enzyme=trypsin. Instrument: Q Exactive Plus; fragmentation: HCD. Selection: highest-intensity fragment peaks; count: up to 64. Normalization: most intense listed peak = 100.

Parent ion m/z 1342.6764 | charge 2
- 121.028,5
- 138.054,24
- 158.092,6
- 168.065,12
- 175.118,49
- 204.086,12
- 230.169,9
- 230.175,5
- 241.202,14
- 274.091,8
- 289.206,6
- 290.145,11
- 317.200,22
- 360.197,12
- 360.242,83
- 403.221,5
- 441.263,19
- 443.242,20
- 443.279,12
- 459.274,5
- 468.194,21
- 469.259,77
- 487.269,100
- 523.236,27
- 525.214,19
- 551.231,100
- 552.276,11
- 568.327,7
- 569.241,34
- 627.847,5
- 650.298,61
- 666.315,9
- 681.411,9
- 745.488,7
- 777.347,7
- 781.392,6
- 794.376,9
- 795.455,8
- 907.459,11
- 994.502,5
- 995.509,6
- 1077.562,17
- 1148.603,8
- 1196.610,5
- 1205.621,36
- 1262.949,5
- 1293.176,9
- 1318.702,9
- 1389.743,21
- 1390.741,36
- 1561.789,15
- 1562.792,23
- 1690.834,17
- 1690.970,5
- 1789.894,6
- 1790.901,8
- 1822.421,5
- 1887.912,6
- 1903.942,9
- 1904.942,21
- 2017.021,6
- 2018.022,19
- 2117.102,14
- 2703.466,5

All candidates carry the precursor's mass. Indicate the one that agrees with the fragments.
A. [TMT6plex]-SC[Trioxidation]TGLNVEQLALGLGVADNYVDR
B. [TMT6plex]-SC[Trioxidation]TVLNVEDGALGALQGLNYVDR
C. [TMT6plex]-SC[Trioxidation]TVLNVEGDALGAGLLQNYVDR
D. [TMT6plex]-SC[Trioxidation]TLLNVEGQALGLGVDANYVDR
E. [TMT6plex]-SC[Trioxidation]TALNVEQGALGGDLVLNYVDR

Answer: C, [TMT6plex]-SC[Trioxidation]TVLNVEGDALGAGLLQNYVDR. The b and y ions that match come to 7 for A, 19 for B, 21 for C, 7 for D and 7 for E.

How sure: fairly high, 90%
Assignments: 175.118 -> y1; 290.145 -> y2; 552.276 -> y4; 666.315 -> y5; 794.376 -> y6; 907.459 -> y7; 1077.562 -> y9; 1148.603 -> y10; 1205.621 -> y11; 1318.702 -> y12; 1389.743 -> y13; 1561.789 -> y15; 1690.834 -> y16; 1789.894 -> y17; 1903.942 -> y18; 2017.021 -> y19; 317.200 -> b1; 468.194 -> b2; 569.241 -> b3; 781.392 -> b5; 994.502 -> b7; 158.092 -> y1-17; 777.347 -> y6-17; 551.231 -> b3-18; 650.298 -> b4-18; 289.206 -> a1; 230.169 -> intact tag; 1562.792 -> y15 M+1; 1790.901 -> y17 M+1